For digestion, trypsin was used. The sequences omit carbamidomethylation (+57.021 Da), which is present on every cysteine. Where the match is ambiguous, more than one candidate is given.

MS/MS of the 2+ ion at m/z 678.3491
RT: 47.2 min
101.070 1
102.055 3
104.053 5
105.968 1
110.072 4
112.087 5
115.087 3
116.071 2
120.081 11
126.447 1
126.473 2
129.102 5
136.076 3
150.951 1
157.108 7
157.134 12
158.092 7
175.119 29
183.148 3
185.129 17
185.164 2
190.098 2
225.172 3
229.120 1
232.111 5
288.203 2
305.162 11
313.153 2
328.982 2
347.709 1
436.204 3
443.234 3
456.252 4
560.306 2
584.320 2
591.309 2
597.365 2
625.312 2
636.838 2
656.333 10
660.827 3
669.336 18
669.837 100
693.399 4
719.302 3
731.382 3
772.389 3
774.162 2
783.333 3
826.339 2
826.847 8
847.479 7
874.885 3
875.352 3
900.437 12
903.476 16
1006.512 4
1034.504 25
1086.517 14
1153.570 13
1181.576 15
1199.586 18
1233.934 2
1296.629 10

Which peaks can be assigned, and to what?
immonium Q (101.070), immonium E (102.055), immonium M (104.053), immonium R-NH3 (112.087), immonium F (120.081), y1-H2O (157.108), y1-NH3 (158.092), y1 (175.119), y2-NH3 (305.162), y3-NH3 (436.204), b8-H2O++ (443.234), b4 (456.252), b5 (584.320), y5 (625.312), prec-H2O++ (669.336), prec-NH3++ (669.837), b6 (731.382), y6 (772.389), y7 (900.437), b8 (903.476), a9 (1006.512), b9 (1034.504), y9 (1086.517), b10 (1181.576), y10 (1199.586)

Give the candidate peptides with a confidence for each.
RIGEQFTAMFR
Reliability: secure

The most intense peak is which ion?
m/z 669.837 = prec-NH3++; the whole peptide after loss of ammonia.

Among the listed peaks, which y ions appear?
y1, y5, y6, y7, y9 and y10.

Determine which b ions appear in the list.
b4, b5, b6, b8, b9 and b10.

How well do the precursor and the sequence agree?
The m/z calculates to 678.3481, so the error is +1.5 ppm.